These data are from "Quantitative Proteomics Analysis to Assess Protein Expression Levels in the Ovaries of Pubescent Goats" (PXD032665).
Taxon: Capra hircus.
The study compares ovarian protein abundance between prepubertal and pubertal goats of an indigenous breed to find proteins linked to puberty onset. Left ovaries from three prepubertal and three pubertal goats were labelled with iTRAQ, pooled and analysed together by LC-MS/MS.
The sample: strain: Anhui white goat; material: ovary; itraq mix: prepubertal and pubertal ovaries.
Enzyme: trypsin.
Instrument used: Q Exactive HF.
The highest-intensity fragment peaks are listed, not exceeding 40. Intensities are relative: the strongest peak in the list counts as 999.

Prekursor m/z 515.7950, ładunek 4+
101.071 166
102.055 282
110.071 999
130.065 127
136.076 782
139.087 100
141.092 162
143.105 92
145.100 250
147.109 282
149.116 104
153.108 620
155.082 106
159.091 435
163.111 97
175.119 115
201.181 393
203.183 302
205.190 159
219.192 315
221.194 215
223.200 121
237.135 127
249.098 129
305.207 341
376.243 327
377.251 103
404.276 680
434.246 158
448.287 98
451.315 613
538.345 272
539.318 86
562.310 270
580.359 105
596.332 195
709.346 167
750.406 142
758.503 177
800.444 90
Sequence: [iTRAQ8plex]-VLLQHVHEGYEK[iTRAQ8plex]
Estimated confidence: 99%
Other possibilities: none in contention
Formula: C80[13C]14H150N24[15N]2O25
Calculated mass: 2059.1676 Da
Error: -8.1 ppm
Matched intensity: 39%
Bond coverage: 6 of 11
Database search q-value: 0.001
Protein: E3 ubiquitin-protein ligase ARIH1 (ARIH1, A0A452DP57)
Location: 536-547
Species: Capra hircus
Precursor neutral mass: 2059.151 Da
Residues whose order the peaks leave open: L2-Q4, V6-E8, G9-Y10
Fragment annotation: 110.071 -> immonium H; 136.076 -> immonium Y; 404.276 -> b1; 451.315 -> y1; 102.055 -> immonium E; 758.503 -> b4; 101.071 -> immonium Q; 580.359 -> y2; 448.287 -> b5²⁺; 800.444 -> y4